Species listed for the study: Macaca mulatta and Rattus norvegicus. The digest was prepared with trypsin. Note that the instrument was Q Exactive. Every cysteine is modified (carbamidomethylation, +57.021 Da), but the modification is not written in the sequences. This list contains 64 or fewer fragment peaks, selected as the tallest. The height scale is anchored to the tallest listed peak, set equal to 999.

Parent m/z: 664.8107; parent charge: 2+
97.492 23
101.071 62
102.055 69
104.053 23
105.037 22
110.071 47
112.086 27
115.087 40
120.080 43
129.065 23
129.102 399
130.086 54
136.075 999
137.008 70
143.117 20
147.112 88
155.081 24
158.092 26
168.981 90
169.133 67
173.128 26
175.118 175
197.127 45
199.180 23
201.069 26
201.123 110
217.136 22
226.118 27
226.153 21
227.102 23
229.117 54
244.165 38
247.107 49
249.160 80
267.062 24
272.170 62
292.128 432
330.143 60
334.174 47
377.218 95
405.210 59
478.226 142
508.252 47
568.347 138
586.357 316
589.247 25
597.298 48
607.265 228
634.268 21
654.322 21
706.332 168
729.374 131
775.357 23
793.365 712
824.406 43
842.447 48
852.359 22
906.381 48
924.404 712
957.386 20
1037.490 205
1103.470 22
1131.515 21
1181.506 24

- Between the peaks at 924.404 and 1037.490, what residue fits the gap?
  The gap comes to 113.086. The residue that fits is leucine or isoleucine (L/I), residue mass 113.084.

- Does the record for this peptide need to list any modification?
  No, none.

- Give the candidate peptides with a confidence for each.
  AGYLMSVESSER [confident]

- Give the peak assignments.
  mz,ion
136.075,immonium Y
793.365,y7
924.404,y8
292.128,b3
607.265,y5
1037.490,y9
175.118,y1
706.332,y6
478.226,y4
201.123,int VE-CO
377.218,a4
102.055,immonium E
101.071,a2
405.210,b4
229.117,int VE
334.174,int GYL
112.086,immonium R-NH3
158.092,y1-NH3
129.065,b2
104.053,immonium M
775.357,y7-H2O

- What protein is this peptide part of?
  Ubiquinol-cytochrome c reductase core protein II (UQCRC2, F6QWF3, Macaca mulatta), residues 446 to 457; the same sequence is also encoded elsewhere (other genes: 1).